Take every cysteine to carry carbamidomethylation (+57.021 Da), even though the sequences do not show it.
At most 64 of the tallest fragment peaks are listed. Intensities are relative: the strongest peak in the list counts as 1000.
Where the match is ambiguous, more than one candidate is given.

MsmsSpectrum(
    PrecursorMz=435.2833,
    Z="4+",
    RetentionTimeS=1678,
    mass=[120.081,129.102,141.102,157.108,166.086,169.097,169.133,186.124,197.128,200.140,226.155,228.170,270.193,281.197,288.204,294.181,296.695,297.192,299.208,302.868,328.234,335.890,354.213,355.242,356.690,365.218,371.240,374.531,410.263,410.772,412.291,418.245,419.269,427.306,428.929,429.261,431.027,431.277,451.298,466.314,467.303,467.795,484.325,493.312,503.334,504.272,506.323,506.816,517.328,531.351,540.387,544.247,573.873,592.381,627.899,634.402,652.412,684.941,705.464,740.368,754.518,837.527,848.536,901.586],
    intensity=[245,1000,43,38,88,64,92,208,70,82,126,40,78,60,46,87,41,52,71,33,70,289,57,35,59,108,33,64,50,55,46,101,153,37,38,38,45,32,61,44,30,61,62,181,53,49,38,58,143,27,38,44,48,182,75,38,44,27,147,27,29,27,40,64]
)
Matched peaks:
immonium F	120.081
y1	166.086
b2-NH3	169.097
int(PV-CO)	169.133
b2	186.124
int(PV)	197.128
int(KA)	200.140
int(PK)	226.155
int(VK)	228.170
y2	294.181
y5^2	296.695
int(GKL)	299.208
int(KAK)	328.234
b4-NH3	354.213
b7^2	355.242
y3	365.218
b4	371.240
b8-H2O^2	410.263
int(IVKA)	412.291
b8^2	419.269
precursor-NH3^4	431.027
precursor-NH3^4 iso1	431.277
y8^2	451.298
b5-H2O	466.314
b9^2	467.795
b5	484.325
y4	493.312
y9-NH3^2	506.816
b10^2	517.328
b11^2	573.873
y5	592.381
y11^2	627.899
y6	705.464
b8	837.527
y8	901.586
Hits: {"GKGKLPKQPVIVKAKF": 0.99}
Theoretical neutral mass: 1737.1029 Da
Intensity explained: 54%
Cleavages seen: 12 of 15
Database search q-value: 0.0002
Stretches of unproven order: G1-K2, G3-K4, P6-K7

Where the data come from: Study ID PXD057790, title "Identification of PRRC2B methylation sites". Sample origin: Homo sapiens. The sample: strain: HEK 293T; extract: chymotrypsin digest. Protease for the digest: chymotrypsin. Which instrument and fragmentation? Q Exactive and HCD.